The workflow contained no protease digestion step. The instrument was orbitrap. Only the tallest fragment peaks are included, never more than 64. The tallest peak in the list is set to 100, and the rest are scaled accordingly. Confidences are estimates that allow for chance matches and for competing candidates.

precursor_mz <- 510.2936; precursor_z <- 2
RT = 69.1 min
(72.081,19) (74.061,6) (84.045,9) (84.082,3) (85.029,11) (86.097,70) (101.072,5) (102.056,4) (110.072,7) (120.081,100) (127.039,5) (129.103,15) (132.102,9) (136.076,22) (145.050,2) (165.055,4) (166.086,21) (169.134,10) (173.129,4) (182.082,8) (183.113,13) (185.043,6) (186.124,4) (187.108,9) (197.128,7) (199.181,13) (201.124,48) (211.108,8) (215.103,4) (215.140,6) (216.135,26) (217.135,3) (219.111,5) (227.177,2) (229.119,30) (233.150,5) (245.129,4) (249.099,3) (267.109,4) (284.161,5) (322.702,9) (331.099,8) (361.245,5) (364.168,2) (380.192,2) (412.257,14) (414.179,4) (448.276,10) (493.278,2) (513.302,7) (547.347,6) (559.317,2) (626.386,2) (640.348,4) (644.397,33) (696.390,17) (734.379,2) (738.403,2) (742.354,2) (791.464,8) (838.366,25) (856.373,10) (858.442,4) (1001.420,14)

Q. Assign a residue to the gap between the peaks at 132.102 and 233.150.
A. Gap of 101.048 observed, consistent with residue mass 101.048 for threonine (T).

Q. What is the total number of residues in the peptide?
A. 9 amino acid residues.

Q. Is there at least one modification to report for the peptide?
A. No, there is none to report.

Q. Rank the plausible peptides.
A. EVFPVSKTL - 99%

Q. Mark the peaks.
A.
72.081 → imm. V
74.061 → imm. T
84.045 → imm. E-H2O
84.082 → imm. K-NH3
86.097 → imm. L/I
102.056 → a1
120.081 → imm. F
132.102 → y1
169.134 → internal PV-CO
187.108 → internal VS
197.128 → internal PV
201.124 → a2
211.108 → b2-H2O
215.140 → y2-H2O
216.135 → internal SK
217.135 → internal FP-CO
229.119 → b2
233.150 → y2
245.129 → internal FP
284.161 → internal PVS
322.702 → y6(2+)
361.245 → y3
412.257 → internal PVSK
448.276 → y4
513.302 → internal PVSKT
547.347 → y5
626.386 → y6-H2O
644.397 → y6
791.464 → y7